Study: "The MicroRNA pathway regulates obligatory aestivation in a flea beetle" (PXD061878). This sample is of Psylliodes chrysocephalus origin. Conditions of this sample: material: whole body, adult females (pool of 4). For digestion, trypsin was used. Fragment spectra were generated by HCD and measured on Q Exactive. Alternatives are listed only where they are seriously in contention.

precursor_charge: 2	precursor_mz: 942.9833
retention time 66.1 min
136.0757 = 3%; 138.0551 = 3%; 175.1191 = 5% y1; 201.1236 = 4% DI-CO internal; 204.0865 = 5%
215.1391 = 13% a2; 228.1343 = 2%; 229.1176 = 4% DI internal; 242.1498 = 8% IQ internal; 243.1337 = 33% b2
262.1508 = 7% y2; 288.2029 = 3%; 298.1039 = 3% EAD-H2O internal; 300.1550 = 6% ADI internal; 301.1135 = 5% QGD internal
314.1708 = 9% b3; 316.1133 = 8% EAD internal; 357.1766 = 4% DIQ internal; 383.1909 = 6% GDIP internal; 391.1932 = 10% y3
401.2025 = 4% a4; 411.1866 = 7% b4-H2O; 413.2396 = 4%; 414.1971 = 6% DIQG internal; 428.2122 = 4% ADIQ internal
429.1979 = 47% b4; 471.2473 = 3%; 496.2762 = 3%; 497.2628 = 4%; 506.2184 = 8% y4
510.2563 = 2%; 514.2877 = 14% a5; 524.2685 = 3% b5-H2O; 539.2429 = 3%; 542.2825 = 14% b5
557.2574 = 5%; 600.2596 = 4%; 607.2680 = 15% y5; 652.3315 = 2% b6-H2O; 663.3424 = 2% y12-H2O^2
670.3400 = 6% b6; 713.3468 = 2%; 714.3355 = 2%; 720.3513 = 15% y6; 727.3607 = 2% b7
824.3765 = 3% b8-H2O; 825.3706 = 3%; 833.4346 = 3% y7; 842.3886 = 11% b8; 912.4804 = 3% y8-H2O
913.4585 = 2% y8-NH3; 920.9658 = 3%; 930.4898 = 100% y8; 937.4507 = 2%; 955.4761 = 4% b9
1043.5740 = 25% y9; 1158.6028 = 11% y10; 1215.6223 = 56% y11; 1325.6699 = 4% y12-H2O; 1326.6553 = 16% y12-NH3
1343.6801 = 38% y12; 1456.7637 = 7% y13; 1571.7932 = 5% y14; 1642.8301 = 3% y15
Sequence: LEADIQGDIPILTDESR
Certainty: 0.99
Next best: none
Chemical formula: C80H133N21O31
Calculated monoisotopic mass: 1883.9476 Da
Residues the ladder does not order: L1-E2